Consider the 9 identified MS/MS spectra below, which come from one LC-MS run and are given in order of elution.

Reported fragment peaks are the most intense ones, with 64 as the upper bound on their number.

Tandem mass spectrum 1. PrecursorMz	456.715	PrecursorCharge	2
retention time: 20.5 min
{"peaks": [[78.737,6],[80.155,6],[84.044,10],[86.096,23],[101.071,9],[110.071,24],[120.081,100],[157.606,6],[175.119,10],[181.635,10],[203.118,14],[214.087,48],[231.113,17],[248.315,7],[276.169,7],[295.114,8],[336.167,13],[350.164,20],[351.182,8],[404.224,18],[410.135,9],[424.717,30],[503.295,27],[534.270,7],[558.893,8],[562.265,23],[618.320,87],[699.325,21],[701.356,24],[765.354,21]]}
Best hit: FM[+15.9949]DVQTR (99%)
Fragment annotation: 175.119 = y(1) +R, 276.169 = y(2) +T, 404.224 = y(3) +Q, 503.295 = y(4) +V, 618.320 = y(5) +D, 765.354 = y(6) +M[+15.9949], 295.114 = b(2) +FM[+15.9949], 410.135 = b(3) +D, 701.356 = y(6)-CH4SO, 231.113 = b(2)-CH4SO, 424.717 = p-CH4SO(2+), 84.044 = imm(Q-NH3), 101.071 = imm(Q), 120.081 = imm(F)

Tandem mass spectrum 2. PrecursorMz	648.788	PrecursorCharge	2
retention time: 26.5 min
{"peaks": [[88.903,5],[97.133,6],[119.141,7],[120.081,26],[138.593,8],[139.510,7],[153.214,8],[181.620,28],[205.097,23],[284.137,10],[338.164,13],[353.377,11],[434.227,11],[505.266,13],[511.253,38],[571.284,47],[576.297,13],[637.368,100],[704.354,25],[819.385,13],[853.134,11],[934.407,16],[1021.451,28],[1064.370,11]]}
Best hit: FGASDDGAAADATK (99%)
Fragment annotation: 434.227 = y(4), 505.266 = y(5) +A, 576.297 = y(6) +A, 704.354 = y(8) +GA, 819.385 = y(9) +D, 934.407 = y(10) +D, 1021.451 = y(11) +S, 205.097 = b(2) +FG, 120.081 = imm(F)

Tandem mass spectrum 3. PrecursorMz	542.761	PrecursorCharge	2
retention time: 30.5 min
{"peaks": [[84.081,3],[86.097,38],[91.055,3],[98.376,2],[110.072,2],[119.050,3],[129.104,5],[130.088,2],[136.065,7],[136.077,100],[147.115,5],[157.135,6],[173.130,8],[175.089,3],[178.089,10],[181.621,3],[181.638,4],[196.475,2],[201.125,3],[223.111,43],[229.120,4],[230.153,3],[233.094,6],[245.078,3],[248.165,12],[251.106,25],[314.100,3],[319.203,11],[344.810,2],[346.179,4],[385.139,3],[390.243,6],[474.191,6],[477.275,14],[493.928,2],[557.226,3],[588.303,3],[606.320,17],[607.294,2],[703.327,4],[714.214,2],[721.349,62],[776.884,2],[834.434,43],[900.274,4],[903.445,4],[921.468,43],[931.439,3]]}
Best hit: YSIDESAATK (99%)
Fragment annotation: 147.115 = y(1) +K, 248.165 = y(2) +T, 319.203 = y(3) +A, 390.243 = y(4) +A, 477.275 = y(5) +S, 606.320 = y(6) +E, 721.349 = y(7) +D, 834.434 = y(8) +I, 921.468 = y(9) +S, 251.106 = b(2) +YS, 129.104 = y(1)-H2O, 130.088 = y(1)-NH3, 230.153 = y(2)-H2O, 588.303 = y(6)-H2O, 233.094 = b(2)-H2O, 346.179 = b(3)-H2O, 223.111 = a(2), 173.130 = int SI-CO, 201.125 = int SI, 229.120 = int ID, 84.081 = imm(K-NH3), 86.097 = imm(L/I), 136.077 = imm(Y)

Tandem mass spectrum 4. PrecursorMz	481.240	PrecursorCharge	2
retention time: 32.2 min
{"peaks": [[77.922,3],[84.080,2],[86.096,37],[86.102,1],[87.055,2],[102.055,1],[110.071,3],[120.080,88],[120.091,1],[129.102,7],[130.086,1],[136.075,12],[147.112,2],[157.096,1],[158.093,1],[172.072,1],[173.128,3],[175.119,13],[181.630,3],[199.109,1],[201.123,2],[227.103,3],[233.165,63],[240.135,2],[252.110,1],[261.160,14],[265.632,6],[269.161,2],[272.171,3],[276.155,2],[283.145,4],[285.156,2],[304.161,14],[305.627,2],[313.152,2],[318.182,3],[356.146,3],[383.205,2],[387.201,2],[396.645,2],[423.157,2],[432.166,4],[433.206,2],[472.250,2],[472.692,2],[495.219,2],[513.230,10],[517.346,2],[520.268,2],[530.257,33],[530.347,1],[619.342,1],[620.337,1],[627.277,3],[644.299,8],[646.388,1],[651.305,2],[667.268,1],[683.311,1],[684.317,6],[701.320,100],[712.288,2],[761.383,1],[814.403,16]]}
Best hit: FLGNPEER (99%)
Fragment annotation: 175.119 = y(1) +R, 304.161 = y(2) +E, 433.206 = y(3) +E, 530.257 = y(4) +P, 265.632 = y(4)(2+), 644.299 = y(5) +N, 701.320 = y(6) +G, 814.403 = y(7) +L, 261.160 = b(2) +FL, 318.182 = b(3) +G, 158.093 = y(1)-NH3, 513.230 = y(4)-NH3, 627.277 = y(5)-NH3, 683.311 = y(6)-H2O, 233.165 = a(2), 172.072 = int GN, 199.109 = int PE-CO, 227.103 = int PE, 285.156 = int LGN, 356.146 = int PEE, 86.096 = imm(L/I), 87.055 = imm(N), 102.055 = imm(E), 120.080 = imm(F)

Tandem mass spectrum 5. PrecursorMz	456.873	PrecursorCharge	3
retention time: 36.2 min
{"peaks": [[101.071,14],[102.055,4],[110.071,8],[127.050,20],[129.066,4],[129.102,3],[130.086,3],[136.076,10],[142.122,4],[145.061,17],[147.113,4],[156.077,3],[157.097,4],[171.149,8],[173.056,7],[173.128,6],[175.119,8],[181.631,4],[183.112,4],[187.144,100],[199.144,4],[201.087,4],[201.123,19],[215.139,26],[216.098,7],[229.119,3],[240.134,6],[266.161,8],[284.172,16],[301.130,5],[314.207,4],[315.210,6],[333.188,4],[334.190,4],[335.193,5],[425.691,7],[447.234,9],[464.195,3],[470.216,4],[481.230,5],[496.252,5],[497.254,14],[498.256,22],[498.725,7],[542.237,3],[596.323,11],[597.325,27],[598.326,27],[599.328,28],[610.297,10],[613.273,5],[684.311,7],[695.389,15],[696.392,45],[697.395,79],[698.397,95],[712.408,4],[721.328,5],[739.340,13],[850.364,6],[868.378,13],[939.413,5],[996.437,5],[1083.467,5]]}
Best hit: GDLSGAEEYYHK (99%)
Fragment annotation: 147.113 = y(1) +K, 284.172 = y(2) +H, 447.234 = y(3) +Y, 610.297 = y(4) +Y, 739.340 = y(5) +E, 868.378 = y(6) +E, 939.413 = y(7) +A, 470.216 = y(7)(2+), 996.437 = y(8) +G, 498.725 = y(8)(2+), 1083.467 = y(9) +S, 542.237 = y(9)(2+), 173.056 = b(2) +GD, 129.102 = y(1)-H2O, 130.086 = y(1)-NH3, 266.161 = y(2)-H2O, 721.328 = y(5)-H2O, 850.364 = y(6)-H2O, 425.691 = y(6)-H2O(2+), 145.061 = a(2), 102.055 = imm(E), 110.071 = imm(H), 136.076 = imm(Y)

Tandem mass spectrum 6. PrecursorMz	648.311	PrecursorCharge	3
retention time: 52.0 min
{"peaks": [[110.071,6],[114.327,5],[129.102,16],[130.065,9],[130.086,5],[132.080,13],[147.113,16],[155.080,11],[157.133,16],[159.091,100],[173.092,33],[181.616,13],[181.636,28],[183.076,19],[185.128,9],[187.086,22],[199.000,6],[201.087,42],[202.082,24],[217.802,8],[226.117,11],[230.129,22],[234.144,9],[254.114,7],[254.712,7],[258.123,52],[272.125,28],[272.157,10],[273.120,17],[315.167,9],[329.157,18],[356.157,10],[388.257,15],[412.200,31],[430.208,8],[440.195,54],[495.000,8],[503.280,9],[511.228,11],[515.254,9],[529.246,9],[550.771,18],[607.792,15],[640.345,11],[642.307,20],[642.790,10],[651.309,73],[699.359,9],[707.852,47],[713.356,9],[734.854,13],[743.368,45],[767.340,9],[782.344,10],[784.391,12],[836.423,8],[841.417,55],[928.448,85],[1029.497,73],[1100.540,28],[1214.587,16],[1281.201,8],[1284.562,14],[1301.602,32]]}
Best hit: EAAWAISNATSGGSHDQIK (99%)
Fragment annotation: 147.113 = y(1) +K, 388.257 = y(3) +QI, 503.280 = y(4) +D, 640.345 = y(5) +H, 784.391 = y(7) +GS, 841.417 = y(8) +G, 928.448 = y(9) +S, 1029.497 = y(10) +T, 515.254 = y(10)(2+), 1100.540 = y(11) +A, 550.771 = y(11)(2+), 1214.587 = y(12) +N, 607.792 = y(12)(2+), 1301.602 = y(13) +S, 651.309 = y(13)(2+), 707.852 = y(14)(2+) +I, 743.368 = y(15)(2+) +A, 836.423 = y(16)(2+) +W, 201.087 = b(2) +EA, 272.125 = b(3) +A, 529.246 = b(5) +WA, 129.102 = y(1)-H2O, 130.086 = y(1)-NH3, 412.200 = y(8)-H2O(2+), 1284.562 = y(13)-NH3, 642.790 = y(13)-NH3(2+), 734.854 = y(15)-NH3(2+), 183.076 = b(2)-H2O, 254.114 = b(3)-H2O, 440.195 = b(4)-H2O, 511.228 = b(5)-H2O, 173.092 = a(2), 642.307 = p-H2O(3+), 157.133 = int AI-CO, 185.128 = int AI, 202.082 = int SN, 230.129 = int AW-CO, 258.123 = int AW, 273.120 = int SNA, 315.167 = int ISN, 110.071 = imm(H), 159.091 = imm(W)

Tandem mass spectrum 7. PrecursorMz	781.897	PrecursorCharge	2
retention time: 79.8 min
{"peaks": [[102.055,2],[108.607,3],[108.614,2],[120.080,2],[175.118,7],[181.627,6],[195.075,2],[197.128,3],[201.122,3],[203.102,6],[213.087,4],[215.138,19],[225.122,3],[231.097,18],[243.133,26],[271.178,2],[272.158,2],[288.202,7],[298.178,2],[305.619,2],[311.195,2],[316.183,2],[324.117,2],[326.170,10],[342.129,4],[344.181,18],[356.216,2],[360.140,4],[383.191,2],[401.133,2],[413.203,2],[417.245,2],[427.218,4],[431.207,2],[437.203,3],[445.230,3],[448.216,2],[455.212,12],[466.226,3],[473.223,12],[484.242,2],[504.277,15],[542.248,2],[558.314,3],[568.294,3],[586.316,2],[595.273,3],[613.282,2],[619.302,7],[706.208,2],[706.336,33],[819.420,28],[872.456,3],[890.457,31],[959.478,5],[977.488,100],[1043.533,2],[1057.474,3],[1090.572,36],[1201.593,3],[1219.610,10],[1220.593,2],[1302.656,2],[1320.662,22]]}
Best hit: LETEISALSDSELR (99%)
Fragment annotation: 175.118 = y(1) +R, 288.202 = y(2) +L, 417.245 = y(3) +E, 504.277 = y(4) +S, 619.302 = y(5) +D, 706.336 = y(6) +S, 819.420 = y(7) +L, 890.457 = y(8) +A, 977.488 = y(9) +S, 1090.572 = y(10) +I, 1219.610 = y(11) +E, 1320.662 = y(12) +T, 243.133 = b(2) +LE, 344.181 = b(3) +T, 473.223 = b(4) +E, 271.178 = y(2)-NH3, 959.478 = y(9)-H2O, 1201.593 = y(11)-H2O, 1302.656 = y(12)-H2O, 225.122 = b(2)-H2O, 326.170 = b(3)-H2O, 455.212 = b(4)-H2O, 568.294 = b(5)-H2O, 215.138 = a(2), 316.183 = a(3), 445.230 = a(4), 201.122 = int IS, 203.102 = int ET-CO, 213.087 = int ET-H2O, 231.097 = int ET, 272.158 = int ISA, 342.129 = int ETE-H2O, 360.140 = int ETE, 102.055 = imm(E)

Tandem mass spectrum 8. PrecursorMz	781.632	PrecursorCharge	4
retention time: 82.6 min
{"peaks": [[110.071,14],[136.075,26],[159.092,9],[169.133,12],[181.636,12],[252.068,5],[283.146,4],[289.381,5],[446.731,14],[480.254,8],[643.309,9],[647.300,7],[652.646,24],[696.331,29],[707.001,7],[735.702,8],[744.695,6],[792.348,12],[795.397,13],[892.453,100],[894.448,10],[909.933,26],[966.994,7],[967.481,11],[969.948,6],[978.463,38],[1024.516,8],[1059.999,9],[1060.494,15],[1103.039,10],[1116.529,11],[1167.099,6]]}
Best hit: KDQEQYWVNPNRPYHYIPVSEFASR (90%)
Fragment annotation: 480.254 = y(4), 696.331 = y(6) +SE, 795.397 = y(7) +V, 892.453 = y(8) +P, 446.731 = y(8)(2+), 966.994 = y(16)(2+), 792.348 = b(6), 909.933 = b(14)(2+), 978.463 = b(15)(2+) +H, 652.646 = b(15)(3+), 1059.999 = b(16)(2+) +Y, 707.001 = b(16)(3+), 1116.529 = b(17)(2+) +I, 744.695 = b(17)(3+), 969.948 = b(15)-NH3(2+), 110.071 = imm(H), 136.075 = imm(Y), 159.092 = imm(W), 1060.494 = b(16)(2+) isotope

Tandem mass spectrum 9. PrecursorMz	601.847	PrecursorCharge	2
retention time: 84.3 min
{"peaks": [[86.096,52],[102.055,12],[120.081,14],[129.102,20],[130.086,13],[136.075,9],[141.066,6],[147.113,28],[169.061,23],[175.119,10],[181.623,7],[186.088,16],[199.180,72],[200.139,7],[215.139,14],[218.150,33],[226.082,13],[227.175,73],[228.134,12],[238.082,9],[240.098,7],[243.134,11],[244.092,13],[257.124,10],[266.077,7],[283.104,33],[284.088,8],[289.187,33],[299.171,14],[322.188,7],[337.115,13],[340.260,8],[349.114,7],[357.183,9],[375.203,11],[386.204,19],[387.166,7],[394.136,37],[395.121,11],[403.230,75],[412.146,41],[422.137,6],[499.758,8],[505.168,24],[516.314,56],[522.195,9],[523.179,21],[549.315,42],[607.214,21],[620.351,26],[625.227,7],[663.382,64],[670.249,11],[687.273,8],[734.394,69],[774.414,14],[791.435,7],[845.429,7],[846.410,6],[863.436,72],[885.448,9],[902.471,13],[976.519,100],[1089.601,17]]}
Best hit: ILLENAGAVFR (99%)
Fragment annotation: 175.119 = y(1) +R, 322.188 = y(2) +F, 549.315 = y(5) +GAV, 620.351 = y(6) +A, 734.394 = y(7) +N, 863.436 = y(8) +E, 976.519 = y(9) +L, 1089.601 = y(10) +L, 227.175 = b(2) +IL, 340.260 = b(3) +L, 845.429 = y(8)-H2O, 846.410 = y(8)-NH3, 199.180 = a(2), 228.134 = int GAV, 299.171 = int AGAV, 375.203 = int GAVF, 86.096 = imm(L/I), 102.055 = imm(E), 120.081 = imm(F)

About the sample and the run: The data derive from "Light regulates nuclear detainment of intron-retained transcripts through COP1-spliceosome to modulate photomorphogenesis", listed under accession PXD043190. The biological source of the sample is Arabidopsis thaliana. Experimental condition: genotype: DCS3 overexpression (HA tag); treatment: immunoprecipitation bait DCS3 (HA tag). Proteolytic enzyme: trypsin. Data were collected with HCD fragmentation on Orbitrap Fusion.